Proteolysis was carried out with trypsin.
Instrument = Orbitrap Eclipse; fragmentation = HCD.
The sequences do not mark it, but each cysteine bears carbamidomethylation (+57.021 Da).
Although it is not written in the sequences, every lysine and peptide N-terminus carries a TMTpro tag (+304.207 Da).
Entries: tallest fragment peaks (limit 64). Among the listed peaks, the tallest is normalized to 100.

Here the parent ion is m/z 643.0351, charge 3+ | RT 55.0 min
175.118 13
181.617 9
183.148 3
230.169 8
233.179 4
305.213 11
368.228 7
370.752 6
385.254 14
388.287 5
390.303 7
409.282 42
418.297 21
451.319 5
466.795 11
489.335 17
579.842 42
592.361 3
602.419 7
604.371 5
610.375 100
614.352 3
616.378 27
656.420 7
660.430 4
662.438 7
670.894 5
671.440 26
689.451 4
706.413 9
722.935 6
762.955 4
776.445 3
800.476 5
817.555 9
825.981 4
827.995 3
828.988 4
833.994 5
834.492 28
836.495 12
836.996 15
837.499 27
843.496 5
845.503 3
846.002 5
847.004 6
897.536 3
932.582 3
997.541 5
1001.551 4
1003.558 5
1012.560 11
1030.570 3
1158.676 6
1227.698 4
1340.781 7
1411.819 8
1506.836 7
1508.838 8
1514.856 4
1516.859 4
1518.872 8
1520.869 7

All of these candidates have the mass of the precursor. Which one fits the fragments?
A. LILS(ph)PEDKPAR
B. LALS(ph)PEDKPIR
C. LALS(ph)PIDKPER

Option B. Ion matches (b and y): 2 for A, 11 for B and 6 for C.

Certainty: secure
Interpreted peaks: {"parent-H3PO4+++": 610.375, "y4++": 409.282, "y7++": 579.842, "b4-H3PO4": 671.440, "b1": 418.297, "b2": 489.335, "y3": 385.254, "y1": 175.118, "b7-H3PO4": 1012.560, "intact tag": 305.213, "y5++": 466.795, "y4": 817.555, "y10-H3PO4++": 706.413, "y10-H3PO4": 1411.819, "y3-NH3": 368.228, "a1": 390.303, "b3": 602.419, "y9-H3PO4": 1340.781, "b8-H3PO4++": 722.935, "y7": 1158.676, "y9-H3PO4++": 670.894, "y8-H3PO4": 1227.698, "b10-H3PO4++": 827.995, "y8-H3PO4++": 614.352, "b6-H3PO4": 897.536, "y5": 932.582}